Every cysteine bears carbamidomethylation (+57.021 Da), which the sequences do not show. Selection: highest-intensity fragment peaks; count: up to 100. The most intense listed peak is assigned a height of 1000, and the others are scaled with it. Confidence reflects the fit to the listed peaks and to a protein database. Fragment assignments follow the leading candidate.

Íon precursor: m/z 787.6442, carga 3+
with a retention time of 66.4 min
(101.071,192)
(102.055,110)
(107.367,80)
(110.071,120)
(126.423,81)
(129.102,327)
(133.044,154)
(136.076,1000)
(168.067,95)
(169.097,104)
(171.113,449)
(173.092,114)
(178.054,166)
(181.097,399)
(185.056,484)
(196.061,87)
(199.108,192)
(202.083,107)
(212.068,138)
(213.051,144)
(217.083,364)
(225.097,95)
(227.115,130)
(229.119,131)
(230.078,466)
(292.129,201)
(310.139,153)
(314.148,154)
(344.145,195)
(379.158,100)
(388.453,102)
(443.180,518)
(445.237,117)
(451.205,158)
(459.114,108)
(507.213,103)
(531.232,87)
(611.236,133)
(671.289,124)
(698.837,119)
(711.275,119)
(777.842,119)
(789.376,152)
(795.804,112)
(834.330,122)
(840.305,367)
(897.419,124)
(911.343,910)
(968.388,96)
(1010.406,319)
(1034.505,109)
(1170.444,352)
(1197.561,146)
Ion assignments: [(227.115, "y2"), (314.148, "y3"), (451.205, "y4"), (611.236, "y5"), (840.305, "y7"), (911.343, "y8"), (1010.406, "y9"), (1170.444, "y10"), (795.804, "y13 2+"), (230.078, "b2"), (212.068, "b2-H2O"), (213.051, "b2-NH3"), (202.083, "a2"), (171.113, "internal VA"), (181.097, "internal PT-H2O"), (199.108, "internal PT"), (225.097, "internal HS"), (229.119, "internal VE"), (292.129, "internal YQ"), (344.145, "internal EDV"), (443.180, "internal PTED"), (671.289, "internal PTEDVE"), (101.071, "imm Q"), (102.055, "imm E"), (110.071, "imm H"), (133.044, "imm C(cam)"), (136.076, "imm Y")]
Proposed peptide: DNPTEDVEYQCVADNCHSHA
How sure: 99%
Mods: only the fixed ones
Formula: C94H137N29O39S2
Precursor mass error: +1.6 ppm
Explained intensity: 66%
Species: Homo sapiens
Stretches of unproven order: D1-N2, P3-V7, E8-Q10, D14-N15, H19-A20

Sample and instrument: The sample was taken from Homo sapiens. Sample details: strain: primary HUVEC; material: umbilical vein endothelial cells; mixed conditions: Rickettsia conorii infected vs LPS stimulated. Fragmentation technique: HCD.